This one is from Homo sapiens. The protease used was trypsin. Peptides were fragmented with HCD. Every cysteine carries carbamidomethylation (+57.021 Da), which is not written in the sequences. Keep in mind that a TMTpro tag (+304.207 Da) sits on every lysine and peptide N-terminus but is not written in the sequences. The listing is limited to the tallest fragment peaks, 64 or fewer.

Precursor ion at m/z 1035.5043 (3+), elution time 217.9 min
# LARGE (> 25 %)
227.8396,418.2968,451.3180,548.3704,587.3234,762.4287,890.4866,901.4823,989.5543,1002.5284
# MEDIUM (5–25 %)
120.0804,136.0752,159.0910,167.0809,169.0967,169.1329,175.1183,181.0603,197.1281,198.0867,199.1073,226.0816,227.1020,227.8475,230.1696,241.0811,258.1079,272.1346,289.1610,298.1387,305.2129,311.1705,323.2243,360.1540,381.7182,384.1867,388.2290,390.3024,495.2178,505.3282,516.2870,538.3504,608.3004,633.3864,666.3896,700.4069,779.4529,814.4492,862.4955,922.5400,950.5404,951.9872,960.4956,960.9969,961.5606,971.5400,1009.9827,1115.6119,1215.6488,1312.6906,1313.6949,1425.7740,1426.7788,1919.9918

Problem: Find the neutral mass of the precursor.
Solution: M = (m/z − 1.00728) × 3 = 3103.491 Da.

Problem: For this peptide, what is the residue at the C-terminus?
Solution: It is arginine (R).

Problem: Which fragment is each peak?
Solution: 175.1183 y1; 289.1610 y2; 388.2290 y3; 516.2870 y4; 587.3234 y5; 700.4069 y6; 814.4492 y7; 901.4823 y8; 1002.5284 y9; 1115.6119 y10; 418.2968 b1; 505.3282 b2; 633.3864 b3; 762.4287 b4; 890.4866 b5; 989.5543 b6; 1215.6488 b8; 272.1346 y2-17; 1312.6906 y12-98; 1425.7740 y13-98; 971.5400 b6-18; 390.3024 a1; 862.4955 a5; 961.5606 a6; 169.1329 int(VP-28); 197.1281 int(VP); 199.1073 int(PE-28); 227.1020 int(PE); 258.1079 int(QE); 298.1387 int(PEA); 305.2129 tag ion; 1313.6949 y12-98 M+1; 1426.7788 y13-98 M+1

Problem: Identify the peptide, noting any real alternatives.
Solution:
#1 ISQEQVPEAS(ph)QLS(ph)QLTSNLAQVNR 99%

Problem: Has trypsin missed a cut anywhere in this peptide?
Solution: No missed cleavages.

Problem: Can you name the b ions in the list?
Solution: b1, b2, b3, b4, b5, b6 and b8.

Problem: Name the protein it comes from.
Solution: Zinc finger and BTB domain-containing protein 2 (ZBTB2, Q8N680), residues 166 to 189.